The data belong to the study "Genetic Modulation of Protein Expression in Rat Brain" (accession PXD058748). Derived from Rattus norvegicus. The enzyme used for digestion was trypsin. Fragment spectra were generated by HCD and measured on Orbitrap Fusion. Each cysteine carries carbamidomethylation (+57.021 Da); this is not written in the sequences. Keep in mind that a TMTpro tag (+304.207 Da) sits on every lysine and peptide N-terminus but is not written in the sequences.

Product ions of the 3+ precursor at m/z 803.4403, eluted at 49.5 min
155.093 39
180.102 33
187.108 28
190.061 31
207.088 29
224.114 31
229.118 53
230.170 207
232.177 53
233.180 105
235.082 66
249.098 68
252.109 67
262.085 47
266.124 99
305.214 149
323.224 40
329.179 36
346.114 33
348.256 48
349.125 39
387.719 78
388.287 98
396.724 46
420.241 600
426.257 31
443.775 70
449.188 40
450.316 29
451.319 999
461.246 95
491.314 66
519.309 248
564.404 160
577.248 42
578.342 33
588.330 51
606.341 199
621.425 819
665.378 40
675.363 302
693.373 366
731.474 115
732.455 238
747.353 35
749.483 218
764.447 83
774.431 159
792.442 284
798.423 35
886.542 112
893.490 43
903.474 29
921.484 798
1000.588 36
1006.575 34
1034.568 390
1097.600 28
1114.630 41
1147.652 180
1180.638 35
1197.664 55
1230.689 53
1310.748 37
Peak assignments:
451.32  y1
564.40  y2
621.43  y3
749.48  y4
886.54  y5
443.78  y5++
1000.59  y6
1114.63  y7
420.24  b1
519.31  b2
606.34  b3
693.37  b4
792.44  b5
921.48  b6
1034.57  b7
1147.65  b8
731.47  y4-H2O
732.46  y4-NH3
1097.60  y7-NH3
1197.66  y8-CH4SO
1310.75  y9-CH4SO
588.33  b3-H2O
675.36  b4-H2O
774.43  b5-H2O
903.47  b6-H2O
1230.69  b9-CH4SO
491.31  a2
578.34  a3
665.38  a4
764.45  a5
893.49  a6
1006.58  a7
187.11  int VS
224.11  int NH-CO
229.12  int VE
252.11  int NH
262.09  int M[Oxidation]N
266.12  int HQ
305.21  cleaved tag
Sequences that fit:
#1 DVSSVELLM[Oxidation]NNHQGIK - firm
PTMs: oxidation on M9 | Monoisotopic mass: 2407.3026 Da | Share of listed intensity explained: 84% | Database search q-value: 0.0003